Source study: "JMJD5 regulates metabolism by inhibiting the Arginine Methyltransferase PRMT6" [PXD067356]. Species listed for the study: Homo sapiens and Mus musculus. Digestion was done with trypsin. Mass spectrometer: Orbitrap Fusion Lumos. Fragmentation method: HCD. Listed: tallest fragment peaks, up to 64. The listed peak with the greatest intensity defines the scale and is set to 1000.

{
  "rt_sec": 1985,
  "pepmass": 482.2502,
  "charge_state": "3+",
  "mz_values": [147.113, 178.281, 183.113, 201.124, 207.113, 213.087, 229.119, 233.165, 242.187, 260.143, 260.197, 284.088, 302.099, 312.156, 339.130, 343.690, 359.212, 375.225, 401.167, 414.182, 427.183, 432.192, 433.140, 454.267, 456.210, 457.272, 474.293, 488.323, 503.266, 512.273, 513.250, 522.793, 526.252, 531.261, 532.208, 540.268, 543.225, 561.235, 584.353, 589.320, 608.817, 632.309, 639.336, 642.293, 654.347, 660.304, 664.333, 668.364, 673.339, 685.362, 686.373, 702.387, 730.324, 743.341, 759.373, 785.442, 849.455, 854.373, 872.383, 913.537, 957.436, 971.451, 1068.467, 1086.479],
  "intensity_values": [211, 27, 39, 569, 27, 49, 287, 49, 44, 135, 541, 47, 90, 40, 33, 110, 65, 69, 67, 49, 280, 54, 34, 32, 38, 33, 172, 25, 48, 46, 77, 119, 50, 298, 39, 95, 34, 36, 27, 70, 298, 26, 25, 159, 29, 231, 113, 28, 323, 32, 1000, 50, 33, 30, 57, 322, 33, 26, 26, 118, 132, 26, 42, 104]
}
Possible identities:
1. VEGDMKVPDVDIK, very high, 99%
Mods: none
Calculated monoisotopic mass: 1443.7279 Da
Precursor mass error: +0.6 ppm
Share of listed intensity explained: 80%
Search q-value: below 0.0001
From protein: Neuroblast differentiation-associated protein AHNAK (AHNAK, Q09666)
Location: 3116-3128
Organism: Homo sapiens
Observed mass: 1443.729 Da
Residues whose order the peaks leave open: G3-D4
Peak identities: 147.11: y1 +K, 260.20: y2 +I, 375.23: y3 +D, 474.29: y4 +V, 589.32: y5 +D, 686.37: y6 +P, 343.69: y6++, 785.44: y7 +V, 913.54: y8 +K, 457.27: y8++, 522.79: y9++ +M, 608.82: y11++ +GD, 673.34: y12++ +E, 229.12: b2 +VE, 401.17: b4 +GD, 532.21: b5 +M, 660.30: b6 +K, 759.37: b7 +V, 971.45: b9 +PD, 242.19: y2-H2O, 668.36: y6-H2O, 664.33: y12-H2O++, 642.29: b6-H2O, 201.12: a2, 632.31: a6, 213.09: internal PD, 260.14: internal MK, 284.09: internal EGD-H2O, 302.10: internal EGD, 312.16: internal VPD, 359.21: internal MKV, 427.18: internal PDVD, 432.19: internal GDMK, 433.14: internal EGDM, 540.27: internal PDVDI